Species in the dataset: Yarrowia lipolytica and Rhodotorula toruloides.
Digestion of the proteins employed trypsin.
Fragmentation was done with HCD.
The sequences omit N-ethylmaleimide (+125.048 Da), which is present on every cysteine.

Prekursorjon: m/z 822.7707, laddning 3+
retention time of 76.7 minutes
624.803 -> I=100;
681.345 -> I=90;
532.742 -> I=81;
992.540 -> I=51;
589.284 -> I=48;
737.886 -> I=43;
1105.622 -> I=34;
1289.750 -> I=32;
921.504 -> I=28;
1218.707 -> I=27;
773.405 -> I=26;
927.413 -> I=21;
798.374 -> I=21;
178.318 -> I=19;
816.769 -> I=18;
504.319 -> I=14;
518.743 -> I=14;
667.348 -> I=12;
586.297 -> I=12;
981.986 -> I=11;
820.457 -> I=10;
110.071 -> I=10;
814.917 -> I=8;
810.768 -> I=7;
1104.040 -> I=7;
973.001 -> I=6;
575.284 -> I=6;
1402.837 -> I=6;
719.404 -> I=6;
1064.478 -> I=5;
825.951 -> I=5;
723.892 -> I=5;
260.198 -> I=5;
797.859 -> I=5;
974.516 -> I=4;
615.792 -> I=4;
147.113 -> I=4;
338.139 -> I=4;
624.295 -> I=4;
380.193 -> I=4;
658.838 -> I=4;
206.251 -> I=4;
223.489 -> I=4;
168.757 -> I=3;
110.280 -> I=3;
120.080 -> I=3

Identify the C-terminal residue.
Lysine [K].

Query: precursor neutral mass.
It comes to 2465.290 Da, via (m/z − 1.00728) × 3.

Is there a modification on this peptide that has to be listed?
No, none.

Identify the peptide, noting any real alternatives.
1) NRDTVPDEHLALLATTTNPFLK [0.99]

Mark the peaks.
110.071 [imm(H)] | 120.080 [imm(F)] | 147.113 [y1] | 260.198 [y2] | 380.193 [int EHL] | 504.319 [y4] | 532.742 [b9 2+] | 586.297 [b5] | 589.284 [b10 2+] | 615.792 [b11-H2O 2+] | 624.803 [b11 2+] | 681.345 [b12 2+] | 719.404 [y6] | 737.886 [b13 2+] | 773.405 [b14 2+] | 798.374 [b7] | 814.917 [b15-H2O 2+] | 816.769 [precursor-H2O 3+] | 820.457 [y7] | 921.504 [y8] | 927.413 [b8] | 973.001 [b18-H2O 2+] | 992.540 [y9] | 1064.478 [b9] | 1105.622 [y10] | 1218.707 [y11] | 1289.750 [y12] | 1402.837 [y13]